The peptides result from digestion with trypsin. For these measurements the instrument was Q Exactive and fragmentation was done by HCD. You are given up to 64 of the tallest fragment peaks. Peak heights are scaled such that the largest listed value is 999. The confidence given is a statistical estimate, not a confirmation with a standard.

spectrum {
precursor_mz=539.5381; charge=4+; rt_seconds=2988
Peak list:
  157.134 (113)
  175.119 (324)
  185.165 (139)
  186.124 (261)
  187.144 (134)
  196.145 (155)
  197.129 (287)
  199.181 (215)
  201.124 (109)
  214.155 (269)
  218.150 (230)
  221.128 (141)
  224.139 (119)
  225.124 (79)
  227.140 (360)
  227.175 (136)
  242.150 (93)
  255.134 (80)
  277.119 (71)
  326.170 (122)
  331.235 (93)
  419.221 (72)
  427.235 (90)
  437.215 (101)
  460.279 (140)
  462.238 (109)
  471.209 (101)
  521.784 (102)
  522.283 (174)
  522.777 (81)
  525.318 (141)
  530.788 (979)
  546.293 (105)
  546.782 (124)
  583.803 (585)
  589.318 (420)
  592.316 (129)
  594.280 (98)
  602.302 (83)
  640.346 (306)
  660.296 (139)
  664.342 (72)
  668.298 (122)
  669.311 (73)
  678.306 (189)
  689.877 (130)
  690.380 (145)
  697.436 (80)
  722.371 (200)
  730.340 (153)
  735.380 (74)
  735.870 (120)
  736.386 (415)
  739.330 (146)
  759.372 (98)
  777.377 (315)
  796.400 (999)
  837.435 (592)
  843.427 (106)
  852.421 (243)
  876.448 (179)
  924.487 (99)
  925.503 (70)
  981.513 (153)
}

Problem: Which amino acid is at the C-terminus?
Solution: Arginine (R).

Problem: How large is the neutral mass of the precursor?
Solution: 2154.123 Da. Working: subtract the proton mass 1.00728 from the m/z, then multiply by 4.

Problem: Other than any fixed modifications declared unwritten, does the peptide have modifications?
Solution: No modifications to list.

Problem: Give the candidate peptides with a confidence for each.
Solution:
#1 FKGDETVVIGQGKPYVFDR, probability 0.99

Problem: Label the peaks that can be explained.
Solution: 175.119 [y_1], 437.215 [y_3], 796.400 [y_6], 924.487 [y_7], 981.513 [y_8], 583.803 [y_10^2], 640.346 [y_11^2], 427.235 [y_11^3], 689.877 [y_12^2], 678.306 [b_6], 777.377 [b_7], 876.448 [b_8], 546.293 [y_9-H2O^2], 546.782 [y_9-NH3^2], 660.296 [b_6-H2O], 759.372 [b_7-H2O], 690.380 [y_12^2 M+1]
Probable second peptide in the scan: QLTFEEIAK/2 at m/z 539.79, with 218.150 [y_2], 242.150 [b_2], 331.235 [y_3], 460.279 [y_4], 589.318 [y_5], 736.386 [y_6], 837.435 [y_7]